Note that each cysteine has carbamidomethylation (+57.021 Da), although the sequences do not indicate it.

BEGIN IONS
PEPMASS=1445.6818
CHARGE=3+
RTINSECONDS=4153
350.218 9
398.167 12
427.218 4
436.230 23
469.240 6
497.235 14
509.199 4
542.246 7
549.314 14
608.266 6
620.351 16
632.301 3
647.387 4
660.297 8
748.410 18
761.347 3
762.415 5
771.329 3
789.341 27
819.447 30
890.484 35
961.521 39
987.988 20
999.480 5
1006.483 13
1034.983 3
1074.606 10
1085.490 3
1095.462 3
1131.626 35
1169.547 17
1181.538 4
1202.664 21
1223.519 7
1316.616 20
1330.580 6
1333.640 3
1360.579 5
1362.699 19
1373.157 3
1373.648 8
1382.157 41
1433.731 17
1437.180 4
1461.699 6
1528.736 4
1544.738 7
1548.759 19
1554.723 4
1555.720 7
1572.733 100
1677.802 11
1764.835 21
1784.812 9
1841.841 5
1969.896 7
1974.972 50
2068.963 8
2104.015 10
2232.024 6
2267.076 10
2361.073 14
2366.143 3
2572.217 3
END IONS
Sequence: IVHPTVDEDYFQQPN(deam)GQVYEPLSEDACAGLAAAQALFGGR (confidence 98%)
Chemical formula: C191H284N50O64S | Error: +0.2 ppm | Explained intensity: 88% | Organism: Synechocystis sp.
Interpreted peaks:
mz,ion
350.218,b3
398.167,internal QPN(deam)G
427.218,internal EPLS
436.230,y4
497.235,internal PN(deam)GQV
542.246,internal PTVDE
549.314,y5
620.351,y6
647.387,b6
660.297,internal PN(deam)GQVY
748.410,y7
762.415,b7
819.447,y8
890.484,y9
961.521,y10
987.988,y20++
1006.483,b9
1034.983,b18++
1074.606,y11
1131.626,y12
1169.547,b10
1202.664,y13
1316.616,b11
1333.640,y26++
1362.699,y14
1373.157,y27-H2O++
1373.648,y27-NH3++
1382.157,y27++
1433.731,y15
1437.180,y28-H2O++
1544.738,a13
1548.759,y16
1554.723,b13-H2O
1555.720,b13-NH3
1572.733,b13
1677.802,y17
1764.835,y18
1784.812,b15
1841.841,b16
1969.896,b17
1974.972,y20
2068.963,b18
2104.015,y21
2232.024,b19
2267.076,y22
2361.073,b20
2366.143,y23

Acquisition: The material is from Synechocystis sp. PCC 6803 substr. GT-I. The sample: strain: PCC 6803 substrain GT-I; material: cells; medium: BG-11; setting: turbidostat photobioreactor, artificial day-night light regime, 7% CO2. Enzyme: trypsin. Setup: Q Exactive HF, HCD.